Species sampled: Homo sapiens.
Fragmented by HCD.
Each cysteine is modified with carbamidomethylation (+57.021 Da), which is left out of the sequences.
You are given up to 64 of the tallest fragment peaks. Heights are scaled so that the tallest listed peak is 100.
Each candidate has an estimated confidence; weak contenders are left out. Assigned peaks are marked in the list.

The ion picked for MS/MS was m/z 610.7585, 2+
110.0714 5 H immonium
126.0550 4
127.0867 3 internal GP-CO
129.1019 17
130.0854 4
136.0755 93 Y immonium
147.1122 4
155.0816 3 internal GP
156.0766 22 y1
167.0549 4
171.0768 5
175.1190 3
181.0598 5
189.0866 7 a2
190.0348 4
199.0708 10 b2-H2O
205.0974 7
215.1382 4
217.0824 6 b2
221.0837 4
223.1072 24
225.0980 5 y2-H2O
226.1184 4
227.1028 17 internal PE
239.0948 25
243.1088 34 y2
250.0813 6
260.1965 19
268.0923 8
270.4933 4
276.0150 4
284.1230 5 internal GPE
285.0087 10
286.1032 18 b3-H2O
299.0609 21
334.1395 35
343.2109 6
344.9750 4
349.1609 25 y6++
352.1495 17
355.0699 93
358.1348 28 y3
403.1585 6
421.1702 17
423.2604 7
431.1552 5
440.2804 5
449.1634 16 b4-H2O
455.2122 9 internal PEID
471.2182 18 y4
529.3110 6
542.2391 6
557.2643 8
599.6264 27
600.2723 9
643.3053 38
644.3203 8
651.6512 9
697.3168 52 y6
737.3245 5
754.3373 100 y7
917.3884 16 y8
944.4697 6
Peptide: ESSYGPEIDSH
Probability correct: 99%
Share of listed intensity explained: 49% | Bond coverage: 8 of 10 | Source protein: CMP-N-acetylneuraminate-beta-galactosamide-alpha-2,3-sialyltransferase 1 (ST3GAL1, Q11201) | Location: 153-163 | Residues whose order the peaks leave open: E1-S2, P6-E7